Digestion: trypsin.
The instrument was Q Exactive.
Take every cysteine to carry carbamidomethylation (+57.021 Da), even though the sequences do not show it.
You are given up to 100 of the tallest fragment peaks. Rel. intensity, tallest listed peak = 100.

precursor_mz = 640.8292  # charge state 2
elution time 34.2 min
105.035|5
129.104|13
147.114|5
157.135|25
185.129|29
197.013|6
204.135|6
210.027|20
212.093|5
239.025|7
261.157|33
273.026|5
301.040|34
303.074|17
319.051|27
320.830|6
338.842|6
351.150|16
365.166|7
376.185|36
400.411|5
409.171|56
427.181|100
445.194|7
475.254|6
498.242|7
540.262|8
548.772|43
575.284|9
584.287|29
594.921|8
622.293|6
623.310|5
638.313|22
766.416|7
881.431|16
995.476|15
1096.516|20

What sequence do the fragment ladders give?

The 2+ precursor at m/z 640.8292 corresponds to a neutral mass of 1279.644 Da.

The y ions, taken from the C-terminus, build up from water plus a proton (19.018):
y1 147.114: +128.096 = K
y2 204.135: +57.021 = G
y3 261.157: +57.022 = G
y4 376.185: +115.028 = D
y5 475.254: +99.069 = V
y6 638.313: +163.059 = Y
y7 766.416: +128.103 = K
y8 881.431: +115.015 = D
y9 995.476: +114.045 = N
y10 1096.516: +101.040 = T
From the end of the y ladder to the whole peptide (MH+): 184.14 = a gap that fits A + L/I (order open)

What the steps support is <gap 184.14>TNDKYVDGGK; they leave the rest open.

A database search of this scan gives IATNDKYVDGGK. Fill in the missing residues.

184.14: IA, 184.121 by calculation
The whole peptide comes to 1279.641 Da, against 1279.644 measured.

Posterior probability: 0.99
Ion assignments: 147.114 (y1) | 204.135 (y2) | 261.157 (y3) | 376.185 (y4) | 475.254 (y5) | 638.313 (y6) | 766.416 (y7) | 881.431 (y8) | 995.476 (y9) | 498.242 (y9++) | 1096.516 (y10) | 548.772 (y10++) | 584.287 (y11++) | 185.129 (b2) | 129.104 (y1-H2O) | 540.262 (y10-NH3++) | 575.284 (y11-H2O++) | 157.135 (a2)